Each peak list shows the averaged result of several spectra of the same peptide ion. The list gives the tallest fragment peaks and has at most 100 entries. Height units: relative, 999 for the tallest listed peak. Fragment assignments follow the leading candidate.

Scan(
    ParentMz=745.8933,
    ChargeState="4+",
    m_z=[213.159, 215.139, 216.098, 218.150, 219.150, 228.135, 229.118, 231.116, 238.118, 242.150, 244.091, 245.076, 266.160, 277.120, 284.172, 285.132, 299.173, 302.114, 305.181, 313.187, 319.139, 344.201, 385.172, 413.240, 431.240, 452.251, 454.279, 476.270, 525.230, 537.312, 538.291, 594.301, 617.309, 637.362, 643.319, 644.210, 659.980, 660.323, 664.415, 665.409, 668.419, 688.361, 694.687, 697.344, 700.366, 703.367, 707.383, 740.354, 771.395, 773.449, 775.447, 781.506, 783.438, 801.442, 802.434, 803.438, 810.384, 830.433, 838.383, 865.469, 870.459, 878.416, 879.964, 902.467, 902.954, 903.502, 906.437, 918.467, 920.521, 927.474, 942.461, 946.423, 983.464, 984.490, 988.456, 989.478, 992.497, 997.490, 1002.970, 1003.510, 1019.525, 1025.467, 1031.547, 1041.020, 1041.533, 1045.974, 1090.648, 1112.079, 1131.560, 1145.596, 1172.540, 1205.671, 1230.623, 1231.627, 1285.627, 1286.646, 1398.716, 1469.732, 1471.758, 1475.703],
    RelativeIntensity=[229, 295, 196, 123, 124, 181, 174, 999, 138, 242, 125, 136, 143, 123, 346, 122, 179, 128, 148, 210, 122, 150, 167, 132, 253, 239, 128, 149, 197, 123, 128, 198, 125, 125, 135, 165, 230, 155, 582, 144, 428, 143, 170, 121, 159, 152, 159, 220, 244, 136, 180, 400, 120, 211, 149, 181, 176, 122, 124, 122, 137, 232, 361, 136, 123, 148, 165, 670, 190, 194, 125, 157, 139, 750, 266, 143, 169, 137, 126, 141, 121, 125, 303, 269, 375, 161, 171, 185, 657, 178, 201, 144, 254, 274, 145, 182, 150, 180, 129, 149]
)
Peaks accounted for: 476.270 y(4) | 906.437 y(8) | 1172.540 y(10) | 1285.627 y(11) | 643.319 y(11)^2 | 1469.732 y(13) | 992.497 y(18)^2 | 1041.020 y(19)^2 | 242.150 b(2) | 313.187 b(3) | 801.442 b(7) | 1398.716 b(13) | 538.291 b(5)-NH3 | 637.362 b(6)-NH3 | 783.438 b(7)-H2O | 773.449 a(7) | 802.434 b(7) isotope | 1041.533 y(19)^2 isotope | 1286.646 y(11) isotope
Likeliest peptide: QIAEIVFVPTGENLAIIEHTDVDESLK
Probability correct: 0.90
Elemental formula: C133H214N32O45; Theoretical neutral mass: 2979.5441 Da; Explained intensity: 17%; Bonds covered: 11 of 26; Protein: Uncharacterized protein YjdJ (yjdJ, P39274); Protein's organism: Escherichia coli
Likely interfering peptide: LTERAEAFLNTELTWDGIQQPLLGHK, 4+, precursor 745.89. Ions: 215.139 b(2) | 284.172 y(2) | 454.279 y(4) | 664.415 y(6) | 700.366 b(6) | 771.395 b(7) | 918.467 b(8) | 920.521 y(8) | 1031.547 b(9) | 1090.648 y(10) | 1145.596 b(10) | 1205.671 y(11)

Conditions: The biological source of the sample is Escherichia coli. Fragmentation | HCD.